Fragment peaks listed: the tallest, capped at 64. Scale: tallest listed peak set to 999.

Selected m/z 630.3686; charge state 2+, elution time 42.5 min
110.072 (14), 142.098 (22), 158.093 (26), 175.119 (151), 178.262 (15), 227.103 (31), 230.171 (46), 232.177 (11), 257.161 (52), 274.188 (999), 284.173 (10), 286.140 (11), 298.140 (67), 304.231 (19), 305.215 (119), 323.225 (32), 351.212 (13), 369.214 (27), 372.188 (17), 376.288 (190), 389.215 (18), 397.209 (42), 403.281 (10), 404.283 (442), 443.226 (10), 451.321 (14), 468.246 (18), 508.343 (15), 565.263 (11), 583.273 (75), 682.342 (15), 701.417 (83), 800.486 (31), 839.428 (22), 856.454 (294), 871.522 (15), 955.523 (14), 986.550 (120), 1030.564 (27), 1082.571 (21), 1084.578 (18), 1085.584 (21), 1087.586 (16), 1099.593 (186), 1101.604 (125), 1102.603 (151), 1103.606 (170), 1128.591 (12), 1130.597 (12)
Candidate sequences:
1. (+304.21)-VPEAVADVR 99%
Formula: C49[13C]7H95N13[15N]2O17
Calculated mass: 1258.7206 Da
Error: +1.6 ppm
Cleavages seen: 6 of 8
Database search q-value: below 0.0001
Taxon: Mus musculus
Peaks accounted for:
y(1)-NH3 158.093
y(1) 175.119
int(PE) 227.103
y(2)-NH3 257.161
y(2) 274.188
int(VAD) 286.140
int(PEA) 298.140
cleaved tag 305.215
y(3)-NH3 372.188
a(1) 376.288
y(3) 389.215
int(PEAV) 397.209
b(1) 404.283
y(4)-NH3 443.226
int(PEAVA) 468.246
int(PEAVAD) 583.273
b(4) 701.417
b(5) 800.486
y(8)-NH3 839.428
y(8) 856.454
b(6) 871.522
b(7) 986.550

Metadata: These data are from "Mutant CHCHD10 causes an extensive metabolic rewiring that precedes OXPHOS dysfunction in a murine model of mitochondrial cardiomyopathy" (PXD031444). The analysed material came from Mus musculus. Recorded for this sample: material: heart. Digestion enzyme: trypsin. Spectra were recorded on Orbitrap Fusion Lumos using HCD fragmentation.